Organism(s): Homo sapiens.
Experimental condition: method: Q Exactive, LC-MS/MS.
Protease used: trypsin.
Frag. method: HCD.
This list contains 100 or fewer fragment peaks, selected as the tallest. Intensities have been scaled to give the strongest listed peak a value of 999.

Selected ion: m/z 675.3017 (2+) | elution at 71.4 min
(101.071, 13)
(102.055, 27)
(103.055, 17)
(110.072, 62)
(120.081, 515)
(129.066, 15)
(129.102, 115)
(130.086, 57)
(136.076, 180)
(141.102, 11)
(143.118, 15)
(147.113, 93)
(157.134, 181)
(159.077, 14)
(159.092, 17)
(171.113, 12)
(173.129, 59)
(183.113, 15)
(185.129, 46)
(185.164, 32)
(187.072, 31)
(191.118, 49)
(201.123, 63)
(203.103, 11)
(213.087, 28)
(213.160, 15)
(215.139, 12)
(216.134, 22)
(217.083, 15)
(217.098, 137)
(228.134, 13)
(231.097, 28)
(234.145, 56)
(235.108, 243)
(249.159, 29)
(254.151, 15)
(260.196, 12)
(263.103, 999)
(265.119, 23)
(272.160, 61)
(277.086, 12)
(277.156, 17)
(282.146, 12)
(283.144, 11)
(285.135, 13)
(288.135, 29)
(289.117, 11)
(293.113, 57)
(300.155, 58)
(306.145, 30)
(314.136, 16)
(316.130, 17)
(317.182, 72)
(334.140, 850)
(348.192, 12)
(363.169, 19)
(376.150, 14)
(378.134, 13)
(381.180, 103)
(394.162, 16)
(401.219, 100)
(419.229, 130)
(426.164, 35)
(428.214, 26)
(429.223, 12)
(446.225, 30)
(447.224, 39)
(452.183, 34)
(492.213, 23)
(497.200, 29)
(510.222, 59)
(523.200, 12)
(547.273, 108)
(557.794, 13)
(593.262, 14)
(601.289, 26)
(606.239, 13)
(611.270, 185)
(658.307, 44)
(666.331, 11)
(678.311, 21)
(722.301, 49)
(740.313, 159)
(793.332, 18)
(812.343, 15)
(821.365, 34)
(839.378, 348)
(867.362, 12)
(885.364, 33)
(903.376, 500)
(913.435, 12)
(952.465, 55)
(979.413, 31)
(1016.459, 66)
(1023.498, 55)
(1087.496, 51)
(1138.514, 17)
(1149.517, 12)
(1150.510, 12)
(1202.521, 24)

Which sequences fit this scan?
1. FDAIYETEM(ox)SK - 0.99

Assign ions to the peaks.
b2 at 263.103; b3 at 334.140; immonium F at 120.081; y7 at 903.376; y7-64 at 839.378; a2 at 235.108; y5 at 611.270; internal-AI-28 at 157.134; immonium Y at 136.076; y6 at 740.313; a4 at 419.229; y1-18 at 129.102; y5-64 at 547.273; y3 at 381.180; y1 at 147.113; y3-64 at 317.182; y8 at 1016.459; y4 at 510.222; internal-DAI at 300.155; y1-17 at 130.086; internal-YE at 293.113; y2 at 234.145; y8-64 at 952.465; y9-64 at 1023.498; y9 at 1087.496; y6-18 at 722.301; internal-AI at 185.129; b4 at 447.224; y7-18 at 885.364; internal-DA at 187.072; y4-64 at 446.225; internal-IY-28 at 249.159; internal-ET at 231.097; internal-ET-18 at 213.087; immonium E at 102.055; y10 at 1202.521; y4-18 at 492.213; internal-YE-28 at 265.119; y2-18 at 216.134; y3-18 at 363.169; b3-18 at 316.130; internal-IY at 277.156; internal-YET at 394.162; y5-18 at 593.262; internal-DA-28 at 159.077; internal-YET-18 at 376.150; internal-TEM(ox) at 378.134; internal-AIY at 348.192; internal-YETE at 523.200; internal-EM(ox) at 277.086; internal-ET-28 at 203.103

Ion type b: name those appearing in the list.
b2, b3 and b4.

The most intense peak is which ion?
Peak at m/z 263.103, assigned b2: the first 2 residues (FD), charge 1+.

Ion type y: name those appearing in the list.
y1, y2, y3, y4, y5, y6, y7, y8, y9 and y10.

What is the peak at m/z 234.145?
m/z 234.145 corresponds to y2, i.e. the last 2 residues (SK), charge 1+.